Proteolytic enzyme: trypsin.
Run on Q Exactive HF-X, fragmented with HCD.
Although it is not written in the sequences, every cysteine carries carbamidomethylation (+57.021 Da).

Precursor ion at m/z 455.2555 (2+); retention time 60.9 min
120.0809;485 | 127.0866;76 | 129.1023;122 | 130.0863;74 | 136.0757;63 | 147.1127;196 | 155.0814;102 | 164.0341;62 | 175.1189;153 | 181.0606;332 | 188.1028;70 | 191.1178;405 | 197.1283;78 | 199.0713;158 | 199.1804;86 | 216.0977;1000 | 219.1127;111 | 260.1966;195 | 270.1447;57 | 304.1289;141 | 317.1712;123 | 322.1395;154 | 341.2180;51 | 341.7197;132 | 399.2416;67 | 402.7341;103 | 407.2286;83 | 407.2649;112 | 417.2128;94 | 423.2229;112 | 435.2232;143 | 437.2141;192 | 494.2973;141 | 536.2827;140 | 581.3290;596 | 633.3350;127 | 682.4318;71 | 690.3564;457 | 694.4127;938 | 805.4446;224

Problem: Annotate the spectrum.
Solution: 147.1127 is y1 +K, 260.1966 is y2 +L, 407.2649 is y3 +F, 494.2973 is y4 +S, 581.3290 is y5 +S, 694.4127 is y6 +I, 216.0977 is b2 +SQ, 129.1023 is y1-H2O, 130.0863 is y1-NH3, 805.4446 is y7-NH3, 402.7341 is y7-H2O(2+), 199.0713 is b2-NH3, 188.1028 is a2, 304.1289 is int. SSF-H2O, 322.1395 is int. SSF, 435.2232 is int. ISSF, 120.0809 is immonium F

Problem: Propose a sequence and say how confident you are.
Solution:
1. SQISSFLK (confidence 99%)
Further peaks fit a co-eluting peptide: AFGPVFDR (2+), giving 175.1189 is y1, 219.1127 is b2, 437.2141 is y3, 536.2827 is y4, 633.3350 is y5, 690.3564 is y6